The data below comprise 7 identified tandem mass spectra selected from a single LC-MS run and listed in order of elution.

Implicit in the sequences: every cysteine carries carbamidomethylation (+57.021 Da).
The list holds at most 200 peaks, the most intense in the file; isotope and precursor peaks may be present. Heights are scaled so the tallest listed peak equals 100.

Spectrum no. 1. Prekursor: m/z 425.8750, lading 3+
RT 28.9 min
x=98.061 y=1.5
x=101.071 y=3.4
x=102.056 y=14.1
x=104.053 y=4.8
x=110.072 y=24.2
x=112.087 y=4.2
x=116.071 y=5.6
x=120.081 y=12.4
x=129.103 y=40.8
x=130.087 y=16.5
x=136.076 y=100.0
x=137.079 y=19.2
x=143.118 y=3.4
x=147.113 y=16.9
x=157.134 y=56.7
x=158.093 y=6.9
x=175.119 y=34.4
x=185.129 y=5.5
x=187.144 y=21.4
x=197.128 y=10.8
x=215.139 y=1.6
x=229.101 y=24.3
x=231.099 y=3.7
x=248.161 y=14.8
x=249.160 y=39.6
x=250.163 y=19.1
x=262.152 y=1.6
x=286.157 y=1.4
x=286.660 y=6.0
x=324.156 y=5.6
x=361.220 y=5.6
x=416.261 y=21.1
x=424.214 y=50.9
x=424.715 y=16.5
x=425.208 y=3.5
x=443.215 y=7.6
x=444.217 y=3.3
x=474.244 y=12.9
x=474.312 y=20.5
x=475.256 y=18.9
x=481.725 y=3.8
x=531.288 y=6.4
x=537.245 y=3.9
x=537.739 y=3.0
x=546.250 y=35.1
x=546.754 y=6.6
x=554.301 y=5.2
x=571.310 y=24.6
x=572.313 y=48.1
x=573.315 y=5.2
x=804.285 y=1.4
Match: AIEDCRDAGIR
ID confidence: very high, 99%
Explained intensity: 33%
Ion assignments: 157.134 = a2, 424.214 = y7++, 546.250 = y9++, 175.119 = y1, 416.261 = y4, 424.715 = y7++ isotope, 102.056 = imm(E), 158.093 = y1-NH3, 546.754 = y9++ isotope, 531.288 = y5, 185.129 = b2, 112.087 = imm(R-NH3), 537.245 = y9-H2O++, 481.725 = y8++, 537.739 = y9-NH3++

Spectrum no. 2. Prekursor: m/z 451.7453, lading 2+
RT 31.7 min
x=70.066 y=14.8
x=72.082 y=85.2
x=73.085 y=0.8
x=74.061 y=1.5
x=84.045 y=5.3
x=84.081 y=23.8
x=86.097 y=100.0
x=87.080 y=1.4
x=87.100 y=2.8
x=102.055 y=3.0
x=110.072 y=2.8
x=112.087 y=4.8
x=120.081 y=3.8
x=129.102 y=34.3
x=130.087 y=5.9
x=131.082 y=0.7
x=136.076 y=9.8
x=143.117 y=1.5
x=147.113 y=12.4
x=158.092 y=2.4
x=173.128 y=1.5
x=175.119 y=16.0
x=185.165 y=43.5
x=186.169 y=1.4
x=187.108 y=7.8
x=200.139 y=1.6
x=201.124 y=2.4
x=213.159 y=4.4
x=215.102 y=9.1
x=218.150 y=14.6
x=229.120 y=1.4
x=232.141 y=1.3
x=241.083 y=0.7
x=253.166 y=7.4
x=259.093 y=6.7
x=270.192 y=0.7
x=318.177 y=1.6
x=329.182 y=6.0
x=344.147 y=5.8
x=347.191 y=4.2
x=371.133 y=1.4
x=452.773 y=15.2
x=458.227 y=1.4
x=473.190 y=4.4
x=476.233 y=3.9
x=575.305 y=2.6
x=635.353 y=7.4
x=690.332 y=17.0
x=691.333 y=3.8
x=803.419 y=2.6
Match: VIDVEEAK
ID confidence: high, 95%
Explained intensity: 81%
Ion assignments: 86.097 = imm(L/I), 72.082 = imm(V), 185.165 = a2, 129.102 = y1-H2O, 84.081 = imm(K-NH3), 690.332 = y6, 218.150 = y2, 147.113 = y1, 215.102 = int(DV), 187.108 = int(DV-CO), 259.093 = int(EE), 329.182 = y3-H2O, 130.087 = y1-NH3, 344.147 = int(DVE), 84.045 = imm(E-H2O), 473.190 = int(DVEE), 213.159 = b2, 347.191 = y3, 476.233 = y4, 691.333 = y6 isotope, 102.055 = imm(E), 87.100 = imm(L/I) isotope, 803.419 = y7, 575.305 = y5, 201.124 = y2-NH3, 200.139 = y2-H2O, 229.120 = int(ID), 186.169 = a2 isotope, 458.227 = y4-H2O, 73.085 = imm(V) isotope, 241.083 = int(EE-H2O)

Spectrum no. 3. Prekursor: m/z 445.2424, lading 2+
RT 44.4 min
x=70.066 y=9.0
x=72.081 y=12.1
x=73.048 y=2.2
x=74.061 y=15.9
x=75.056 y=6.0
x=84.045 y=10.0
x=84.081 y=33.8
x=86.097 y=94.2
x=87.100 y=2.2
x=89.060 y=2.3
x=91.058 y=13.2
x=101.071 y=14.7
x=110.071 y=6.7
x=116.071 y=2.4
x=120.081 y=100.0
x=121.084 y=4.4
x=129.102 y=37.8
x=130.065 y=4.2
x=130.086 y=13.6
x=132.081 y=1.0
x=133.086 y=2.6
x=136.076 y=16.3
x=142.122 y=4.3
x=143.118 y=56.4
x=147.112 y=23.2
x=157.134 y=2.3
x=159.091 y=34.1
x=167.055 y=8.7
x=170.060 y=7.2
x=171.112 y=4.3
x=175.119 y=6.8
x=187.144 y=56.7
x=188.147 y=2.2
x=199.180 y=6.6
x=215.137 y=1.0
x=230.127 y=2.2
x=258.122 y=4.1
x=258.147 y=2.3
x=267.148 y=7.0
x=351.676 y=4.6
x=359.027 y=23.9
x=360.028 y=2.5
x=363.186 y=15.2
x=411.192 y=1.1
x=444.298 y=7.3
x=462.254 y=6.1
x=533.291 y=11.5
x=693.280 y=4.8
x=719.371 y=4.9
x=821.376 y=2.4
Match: GIWAVSEK
ID confidence: very high, 99%
Explained intensity: 53%
Ion assignments: 86.097 = imm(L/I), 143.118 = a2, 129.102 = y1-H2O, 159.091 = imm(W), 84.081 = imm(K-NH3), 147.112 = y1, 363.186 = y3, 130.086 = y1-NH3, 72.081 = imm(V), 533.291 = y5, 84.045 = imm(E-H2O), 267.148 = y5++, 462.254 = y4, 719.371 = y6, 351.676 = y6-NH3++, 171.112 = b2, 258.122 = int(WA), 258.147 = y2-H2O, 87.100 = imm(L/I) isotope, 230.127 = int(WA-CO)

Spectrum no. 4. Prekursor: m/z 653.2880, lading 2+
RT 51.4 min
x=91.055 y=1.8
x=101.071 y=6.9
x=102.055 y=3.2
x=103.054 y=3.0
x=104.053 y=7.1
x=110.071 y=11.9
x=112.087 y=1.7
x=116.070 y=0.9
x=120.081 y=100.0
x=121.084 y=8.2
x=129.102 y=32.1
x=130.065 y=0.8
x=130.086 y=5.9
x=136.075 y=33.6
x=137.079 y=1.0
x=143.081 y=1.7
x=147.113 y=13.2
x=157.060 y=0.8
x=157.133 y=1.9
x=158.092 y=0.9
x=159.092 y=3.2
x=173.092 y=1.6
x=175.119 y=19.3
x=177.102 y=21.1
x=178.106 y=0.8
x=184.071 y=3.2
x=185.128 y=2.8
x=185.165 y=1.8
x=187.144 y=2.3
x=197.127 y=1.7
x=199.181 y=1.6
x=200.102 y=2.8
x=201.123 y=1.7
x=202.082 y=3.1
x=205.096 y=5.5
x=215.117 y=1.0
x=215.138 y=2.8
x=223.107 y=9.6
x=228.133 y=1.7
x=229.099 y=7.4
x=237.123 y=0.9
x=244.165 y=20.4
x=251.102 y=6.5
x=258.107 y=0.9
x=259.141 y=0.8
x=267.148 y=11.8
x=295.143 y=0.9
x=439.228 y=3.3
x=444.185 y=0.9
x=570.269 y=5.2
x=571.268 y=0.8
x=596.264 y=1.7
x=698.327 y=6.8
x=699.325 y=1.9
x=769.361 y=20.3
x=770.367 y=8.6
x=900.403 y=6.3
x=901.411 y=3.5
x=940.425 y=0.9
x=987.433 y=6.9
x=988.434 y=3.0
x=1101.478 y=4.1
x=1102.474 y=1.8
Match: GFNSMAQMYTR
ID confidence: very high, 99%
Explained intensity: 64%
Ion assignments: 120.081 = imm(F), 136.075 = imm(Y), 177.102 = a2, 769.361 = y6, 175.119 = y1, 770.367 = y6 isotope, 121.084 = imm(F) isotope, 104.053 = imm(M), 101.071 = imm(Q), 987.433 = y8, 698.327 = y5, 900.403 = y7, 205.096 = b2, 570.269 = y4, 1101.478 = y9, 901.411 = y7 isotope, 439.228 = y3, 184.071 = int(NS-H2O), 202.082 = int(NS), 988.434 = y8 isotope, 200.102 = int(AQ), 699.325 = y5 isotope, 1102.474 = y9 isotope, 112.087 = imm(R-NH3), 137.079 = imm(Y) isotope, 158.092 = y1-NH3, 178.106 = a2 isotope, 259.141 = y2-NH3, 571.268 = y4 isotope

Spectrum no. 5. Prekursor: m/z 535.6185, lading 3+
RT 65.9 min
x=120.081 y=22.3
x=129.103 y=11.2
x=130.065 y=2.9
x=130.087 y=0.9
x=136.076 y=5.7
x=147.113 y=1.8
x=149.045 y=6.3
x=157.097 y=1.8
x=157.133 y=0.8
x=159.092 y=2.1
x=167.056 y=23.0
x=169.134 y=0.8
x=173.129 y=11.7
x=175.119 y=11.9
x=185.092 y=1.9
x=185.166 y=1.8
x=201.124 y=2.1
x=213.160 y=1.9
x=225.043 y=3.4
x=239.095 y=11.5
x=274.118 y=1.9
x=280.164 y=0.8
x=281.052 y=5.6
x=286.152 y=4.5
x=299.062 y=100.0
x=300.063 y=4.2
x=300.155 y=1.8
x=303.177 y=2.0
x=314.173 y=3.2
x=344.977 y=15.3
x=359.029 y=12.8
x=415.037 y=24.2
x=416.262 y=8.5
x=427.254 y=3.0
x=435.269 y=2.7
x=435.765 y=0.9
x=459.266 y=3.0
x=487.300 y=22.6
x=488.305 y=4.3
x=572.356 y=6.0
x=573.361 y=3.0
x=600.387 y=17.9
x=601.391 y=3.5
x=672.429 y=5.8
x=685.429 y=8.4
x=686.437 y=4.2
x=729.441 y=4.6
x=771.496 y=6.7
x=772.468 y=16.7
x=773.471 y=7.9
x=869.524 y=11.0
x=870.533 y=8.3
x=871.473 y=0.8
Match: VGKWEEFEIALQR
ID confidence: very high, 99%
Explained intensity: 26%
Ion assignments: 487.300 = y4, 120.081 = imm(F), 600.387 = y5, 175.119 = y1, 129.103 = a2, 416.262 = y3, 286.152 = y2-NH3, 488.305 = y4 isotope, 601.391 = y5 isotope, 314.173 = int(EIA), 427.254 = int(EIAL), 159.092 = imm(W), 303.177 = y2, 157.097 = b2
Likely also present: SLPSLLNAVR (2+, m/z 535.32): 201.124 = b2, 459.266 = y4, 572.356 = y5, 772.468 = y7, 869.524 = y8

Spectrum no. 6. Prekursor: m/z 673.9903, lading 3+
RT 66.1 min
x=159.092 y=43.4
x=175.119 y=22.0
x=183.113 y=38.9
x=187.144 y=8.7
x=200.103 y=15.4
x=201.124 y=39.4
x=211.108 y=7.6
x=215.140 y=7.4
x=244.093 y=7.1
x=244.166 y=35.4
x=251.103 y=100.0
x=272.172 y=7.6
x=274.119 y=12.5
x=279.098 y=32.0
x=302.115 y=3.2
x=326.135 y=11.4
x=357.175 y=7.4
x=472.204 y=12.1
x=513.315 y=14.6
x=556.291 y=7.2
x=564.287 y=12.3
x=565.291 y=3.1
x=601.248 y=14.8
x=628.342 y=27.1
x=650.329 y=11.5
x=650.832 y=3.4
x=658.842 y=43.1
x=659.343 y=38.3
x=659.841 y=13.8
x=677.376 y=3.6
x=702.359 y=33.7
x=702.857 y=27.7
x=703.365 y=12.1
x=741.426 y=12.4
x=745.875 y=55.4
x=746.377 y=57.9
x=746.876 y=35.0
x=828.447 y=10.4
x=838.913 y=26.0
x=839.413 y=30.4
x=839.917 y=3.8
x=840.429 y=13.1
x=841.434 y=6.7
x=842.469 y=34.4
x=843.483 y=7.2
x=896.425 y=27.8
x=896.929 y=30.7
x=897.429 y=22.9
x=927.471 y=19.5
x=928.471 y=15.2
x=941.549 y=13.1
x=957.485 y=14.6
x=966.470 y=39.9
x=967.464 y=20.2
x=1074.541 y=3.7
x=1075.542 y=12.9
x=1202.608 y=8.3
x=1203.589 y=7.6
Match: EVDWSSPPRPPSEFFSR
ID confidence: very high, 99%
Explained intensity: 54%
Ion assignments: 746.377 = y13++ isotope, 745.875 = y13++, 159.092 = imm(W), 658.842 = y11++, 966.470 = y8, 201.124 = a2, 659.343 = y11++ isotope, 746.876 = y13++ 2nd isotope, 702.359 = y12++, 896.929 = y15++ isotope, 839.413 = y14++ isotope, 896.425 = y15++, 702.857 = y12++ isotope, 838.913 = y14++, 897.429 = y15++ 2nd isotope, 175.119 = y1, 659.841 = y11++ 2nd isotope, 703.365 = y12++ 2nd isotope, 650.329 = y11-NH3++, 326.135 = b3-H2O, 1202.608 = y10-NH3, 211.108 = b2-H2O, 556.291 = y4, 839.917 = y14++ 2nd isotope, 650.832 = y11-NH3++ isotope

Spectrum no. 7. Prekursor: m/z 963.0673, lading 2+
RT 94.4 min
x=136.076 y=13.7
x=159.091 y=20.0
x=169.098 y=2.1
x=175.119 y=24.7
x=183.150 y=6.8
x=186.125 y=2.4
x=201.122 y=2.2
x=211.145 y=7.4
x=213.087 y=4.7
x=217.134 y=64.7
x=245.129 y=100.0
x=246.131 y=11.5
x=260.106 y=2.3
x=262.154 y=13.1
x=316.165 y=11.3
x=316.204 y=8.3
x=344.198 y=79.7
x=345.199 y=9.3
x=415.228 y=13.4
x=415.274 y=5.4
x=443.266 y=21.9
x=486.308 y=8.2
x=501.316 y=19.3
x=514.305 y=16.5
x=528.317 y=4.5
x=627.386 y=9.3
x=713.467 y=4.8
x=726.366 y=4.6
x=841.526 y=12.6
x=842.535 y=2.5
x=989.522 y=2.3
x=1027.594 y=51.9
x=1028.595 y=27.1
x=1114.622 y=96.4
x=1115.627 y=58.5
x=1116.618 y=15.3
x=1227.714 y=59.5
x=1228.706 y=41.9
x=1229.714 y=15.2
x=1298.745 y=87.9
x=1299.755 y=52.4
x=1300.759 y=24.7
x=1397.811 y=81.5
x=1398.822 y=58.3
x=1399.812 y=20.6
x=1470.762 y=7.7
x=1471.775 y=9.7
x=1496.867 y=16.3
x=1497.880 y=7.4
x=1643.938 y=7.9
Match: LAPFVVAISGEQLVNIVR
ID confidence: very high, 99%
Explained intensity: 82%
Ion assignments: 245.129 = int(PF), 1114.622 = y10, 1298.745 = y12, 1397.811 = y13, 344.198 = int(PFV), 217.134 = int(PF-CO), 1227.714 = y11, 1115.627 = y10 isotope, 1398.822 = y13 isotope, 1299.755 = y12 isotope, 1027.594 = y9, 1028.595 = y9 isotope, 1300.759 = y12 2nd isotope, 175.119 = y1, 443.266 = int(PFVV), 501.316 = y4, 514.305 = int(PFVVA), 1496.867 = y14, 841.526 = y7, 246.131 = int(PF) isotope, 316.165 = int(APF), 345.199 = int(PFV) isotope, 627.386 = b6, 1643.938 = y15, 1497.880 = y14 isotope, 713.467 = y6, 528.317 = b5, 842.535 = y7 isotope, 201.122 = int(IS), 169.098 = int(AP)

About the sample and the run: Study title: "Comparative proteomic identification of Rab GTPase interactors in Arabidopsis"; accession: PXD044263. Organism: Arabidopsis thaliana. Liquid-grown seedling roots treated with NAA; DTSSP crosslinking, microsome solubilisation in CHAPS, anti-GFP magnetic bead co-IP; short SDS-PAGE, in-gel trypsin digestion; C18 nanoLC 60 min gradient, Q Exactive HF, top-12 HCD. Conditions of this sample: strain: Col-0; material: roots; treatment: naphthyl acetic acid; dose: 5 µM; time: 3 days after treatment (17 days growth); medium: 0.3x Murashige and Skoog, 1% sucrose, liquid; extract: anti-GFP co-immunoprecipitation of crosslinked microsomes. The digestion used trypsin.